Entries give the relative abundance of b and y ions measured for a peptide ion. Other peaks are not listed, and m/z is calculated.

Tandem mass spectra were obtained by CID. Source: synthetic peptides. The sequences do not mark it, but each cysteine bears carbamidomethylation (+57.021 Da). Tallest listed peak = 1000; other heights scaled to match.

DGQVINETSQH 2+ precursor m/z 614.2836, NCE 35
284.1353/40 = y2
301.1143/240 = b3
358.1539/30 = y6++
371.1674/290 = y3
400.1827/330 = b4
464.2302/40 = y8++
472.2150/290 = y4
513.2667/380 = b5
528.2595/140 = y9++
556.7702/150 = y10++
601.2576/180 = y5
627.3097/30 = b6
715.3005/970 = y6
756.3522/140 = b7
828.3846/1000 = y7
857.4000/180 = b8
927.4531/290 = y8
944.4319/10 = b9
1055.5116/40 = y9
1072.4906/30 = b10

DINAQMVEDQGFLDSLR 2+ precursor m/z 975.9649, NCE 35
375.2350/138 = y3
414.1983/69 = b4
490.2620/172 = y4
525.7643/34 = y9++
542.2569/69 = b5
603.3461/241 = y5
639.8199/69 = y11++
673.2974/172 = b6
705.3401/172 = y12++
750.4145/172 = y6
769.3694/103 = y13++
772.3658/414 = b7
804.8879/138 = y14++
807.4359/345 = y7
861.9094/138 = y15++
901.4084/448 = b8
918.4515/1000 = y16++
935.4945/483 = y8
1016.4354/69 = b9
1050.5215/345 = y9
1144.4939/172 = b10
1179.5641/586 = y10
1201.5154/69 = b11
1278.6324/345 = y11
1348.5837/138 = b12
1409.6730/207 = y12
1461.6678/138 = b13
1537.7316/69 = y13
1576.6948/103 = b14

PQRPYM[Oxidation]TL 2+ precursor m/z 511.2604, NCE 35
226.1186/70 = b2
233.1496/150 = y2
380.1850/100 = y3
382.2197/400 = b3
395.1892/380 = b6++
445.7131/840 = b7++
462.7340/30 = y7++
479.2725/1000 = b4
640.3011/260 = y5
642.3358/90 = b5
789.3712/300 = b6
796.4022/160 = y6
890.4189/30 = b7
924.4608/50 = y7

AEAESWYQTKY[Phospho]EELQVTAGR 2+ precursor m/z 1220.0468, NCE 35
401.1667/10 = b4
404.2252/200 = y4
488.1987/20 = b5
503.2936/330 = y5
631.3522/370 = y6
674.2780/70 = b6
719.2897/10 = b11++
737.8505/50 = y12++
744.4363/530 = y7
783.8110/20 = b12++
837.3414/70 = b7
848.3323/40 = b13++
873.4789/380 = y8
883.4114/260 = y14++
904.8744/10 = b14++
965.4000/120 = b8
968.9037/30 = b15++
976.4511/380 = y15++
1002.5214/450 = y9
1018.4379/20 = b16++
1019.9672/1000 = y16++
1066.4476/110 = b9
1068.9617/30 = b17++
1084.4884/140 = y17++
1104.4802/20 = b18++
1120.0070/800 = y18++
1184.5283/30 = y19++
1194.5426/130 = b10
1245.5511/600 = y10
1373.6461/320 = y11
1437.5723/110 = b11
1474.6937/700 = y12
1566.6149/190 = b12
1602.7523/20 = y13
1695.6575/200 = b13
1765.8157/300 = y14
1808.7415/190 = b14
1936.8000/90 = b15
1951.8950/20 = y15

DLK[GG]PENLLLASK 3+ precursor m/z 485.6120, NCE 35
147.1128/10 = y1
229.1183/120 = b2
234.1448/30 = y2
266.1787/30 = y5++
305.1819/100 = y3
322.7207/20 = y6++
349.1794/10 = b5++
379.7422/60 = y7++
406.2009/40 = b6++
418.2660/360 = y4
444.2635/70 = y8++
462.7429/230 = b7++
471.2562/430 = b3
492.7899/470 = y9++
519.2849/140 = b8++
531.3501/400 = y5
568.3090/30 = b4
575.8270/30 = b9++
611.3455/30 = b10++
613.8588/1000 = y10++
644.4341/70 = y6
654.8615/10 = b11++
670.4008/30 = y11++
697.3515/40 = b5
758.4771/70 = y7
811.3945/30 = b6
887.5197/10 = y8
924.4785/40 = b7
1037.5626/10 = b8